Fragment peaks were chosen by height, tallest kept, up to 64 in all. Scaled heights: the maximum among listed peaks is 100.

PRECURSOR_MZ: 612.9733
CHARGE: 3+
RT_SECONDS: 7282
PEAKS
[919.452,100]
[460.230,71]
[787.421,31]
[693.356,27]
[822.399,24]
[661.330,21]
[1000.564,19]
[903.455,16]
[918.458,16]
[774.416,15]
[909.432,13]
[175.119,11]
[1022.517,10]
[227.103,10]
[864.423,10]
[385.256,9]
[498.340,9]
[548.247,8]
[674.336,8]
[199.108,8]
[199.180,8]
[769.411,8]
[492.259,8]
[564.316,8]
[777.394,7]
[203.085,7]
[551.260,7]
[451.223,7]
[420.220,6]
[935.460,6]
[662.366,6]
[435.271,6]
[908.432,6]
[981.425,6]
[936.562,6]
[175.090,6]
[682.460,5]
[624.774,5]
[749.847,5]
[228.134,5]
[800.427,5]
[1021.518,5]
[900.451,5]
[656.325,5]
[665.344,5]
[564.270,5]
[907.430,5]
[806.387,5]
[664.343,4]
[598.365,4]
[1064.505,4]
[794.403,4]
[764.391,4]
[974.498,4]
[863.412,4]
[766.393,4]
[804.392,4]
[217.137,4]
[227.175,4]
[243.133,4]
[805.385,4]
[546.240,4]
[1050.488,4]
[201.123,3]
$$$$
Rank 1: LKTEDSLMPEEEFLR (0.99)
Mods: none
Calculated mass: 1835.8975 Da
Error: +0.3 ppm
Bonds covered: 8 of 14
Protein match: Splicing factor 3A subunit 1 (Sf3a1, Q8K4Z5)
Residues: 683-697
Taxon: Mus musculus
Observed mass: 1835.898 Da
Fragment ions: 919.452 is y7; 460.230 is y7²⁺; 787.421 is b7; 693.356 is y5; 822.399 is y6; 918.458 is b8; 175.119 is y1; 227.103 is internal PE; 674.336 is b6; 199.108 is internal PE-CO; 769.411 is b7-H2O; 564.316 is y4; 451.223 is b8-NH3²⁺; 435.271 is y3; 900.451 is b8-H2O; 656.325 is b6-H2O; 564.270 is b10-NH3²⁺; 804.392 is y6-H2O; 1050.488 is y8; 201.123 is internal SL

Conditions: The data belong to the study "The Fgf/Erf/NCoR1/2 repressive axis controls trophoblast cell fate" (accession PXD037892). Sample from Mus musculus. Recorded for this sample: strain: TSGFP trophoblast stem cell line; material: trophoblast stem cells; genotype: Tbl1x-3xFlag overexpression; treatment: PD0325901; dose: 3 µM; extract: anti-FLAG co-immunoprecipitation of nuclear extract, on-bead digest; method: Orbitrap Fusion Lumos. Cleaved with trypsin. Fragmented using HCD.